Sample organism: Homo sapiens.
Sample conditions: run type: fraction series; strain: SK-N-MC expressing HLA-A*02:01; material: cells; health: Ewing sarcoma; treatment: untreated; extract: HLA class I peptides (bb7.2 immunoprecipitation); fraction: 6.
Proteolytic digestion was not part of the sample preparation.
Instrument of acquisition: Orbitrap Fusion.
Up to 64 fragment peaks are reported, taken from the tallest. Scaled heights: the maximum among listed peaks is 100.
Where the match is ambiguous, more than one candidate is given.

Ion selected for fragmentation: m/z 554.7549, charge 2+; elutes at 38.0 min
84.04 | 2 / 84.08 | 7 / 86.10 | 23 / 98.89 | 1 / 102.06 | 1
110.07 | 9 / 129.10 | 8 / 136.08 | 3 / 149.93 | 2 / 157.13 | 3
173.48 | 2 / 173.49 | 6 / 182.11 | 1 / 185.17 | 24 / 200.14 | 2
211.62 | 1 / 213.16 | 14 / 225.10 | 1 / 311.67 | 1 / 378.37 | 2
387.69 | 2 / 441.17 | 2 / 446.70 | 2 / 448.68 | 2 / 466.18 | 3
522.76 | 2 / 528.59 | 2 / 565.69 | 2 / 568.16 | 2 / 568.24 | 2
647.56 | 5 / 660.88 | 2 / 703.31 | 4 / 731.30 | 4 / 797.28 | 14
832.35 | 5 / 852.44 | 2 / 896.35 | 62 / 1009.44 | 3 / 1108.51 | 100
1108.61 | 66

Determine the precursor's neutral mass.
Taking the proton mass 1.00728 off the m/z and then multiplying by 2 gives 1107.495 Da.

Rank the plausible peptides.
VIVDESHYM[+15.9949]
Match confidence: probable, 95%
Alternatives: none

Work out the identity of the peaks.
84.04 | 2 E-H2O immonium / 84.08 | 7 ? / 86.10 | 23 L/I immonium / 98.89 | 1 ? / 102.06 | 1 E immonium
110.07 | 9 H immonium / 129.10 | 8 ? / 136.08 | 3 Y immonium / 149.93 | 2 ? / 157.13 | 3 ?
173.48 | 2 ? / 173.49 | 6 ? / 182.11 | 1 ? / 185.17 | 24 a_2+ / 200.14 | 2 ?
211.62 | 1 ? / 213.16 | 14 b_2+ / 225.10 | 1 ? / 311.67 | 1 ? / 378.37 | 2 ?
387.69 | 2 ? / 441.17 | 2 ? / 446.70 | 2 ? / 448.68 | 2 y_7++ / 466.18 | 3 y_3+
522.76 | 2 precursor-CH4SO++ / 528.59 | 2 ? / 565.69 | 2 ? / 568.16 | 2 ? / 568.24 | 2 ?
647.56 | 5 ? / 660.88 | 2 ? / 703.31 | 4 ? / 731.30 | 4 ? / 797.28 | 14 y_6+
832.35 | 5 y_7-CH4SO+ / 852.44 | 2 ? / 896.35 | 62 y_7+ / 1009.44 | 3 y_8+ / 1108.51 | 100 precursor+
1108.61 | 66 ?